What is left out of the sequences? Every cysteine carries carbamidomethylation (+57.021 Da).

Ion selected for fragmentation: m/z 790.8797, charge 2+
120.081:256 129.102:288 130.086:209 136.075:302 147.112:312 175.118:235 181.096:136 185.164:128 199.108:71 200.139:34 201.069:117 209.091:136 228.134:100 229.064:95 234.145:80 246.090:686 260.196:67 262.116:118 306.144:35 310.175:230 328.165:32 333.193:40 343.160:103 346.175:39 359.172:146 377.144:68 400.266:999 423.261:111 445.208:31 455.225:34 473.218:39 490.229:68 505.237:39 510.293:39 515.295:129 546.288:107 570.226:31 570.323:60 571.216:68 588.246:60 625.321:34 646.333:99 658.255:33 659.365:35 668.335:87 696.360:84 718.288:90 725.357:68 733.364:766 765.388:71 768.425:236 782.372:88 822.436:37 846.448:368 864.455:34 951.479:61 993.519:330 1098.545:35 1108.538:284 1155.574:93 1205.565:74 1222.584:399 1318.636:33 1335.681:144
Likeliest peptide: MNLNDFISMDPKVG
Probability: 0.90
Calculated mass: 1579.7375 Da; Precursor mass error: +4.7 ppm; Explained intensity: 48%; Protein match: Protein N-terminal glutamine amidohydrolase (NTAQ1, Q96HA8); Position in protein: 173-186; Taxon: Homo sapiens; Precursor neutral mass: 1579.745 Da
Labelled peaks: 120.081 [Imm-F] | 200.139 [NL-CO internal] | 228.134 [NL internal] | 229.064 [b2-NH3] | 246.090 [b2] | 343.160 [LND internal] | 359.172 [b3] | 377.144 [NDF internal] | 473.218 [b4] | 490.229 [LNDF internal] | 570.226 [b5-H2O] | 571.216 [b5-NH3] | 588.246 [b5] | 646.333 [y6] | 668.335 [y12++] | 718.288 [b6-NH3] | 725.357 [y13++] | 733.364 [y7] | 782.372 [precursor-NH3++] | 846.448 [y8] | 993.519 [y9] | 1108.538 [y10] | 1205.565 [y11-NH3] | 1222.584 [y11] | 1318.636 [y12-NH3] | 1335.681 [y12]

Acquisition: The material is from Homo sapiens. The experiment used HCD for fragmentation.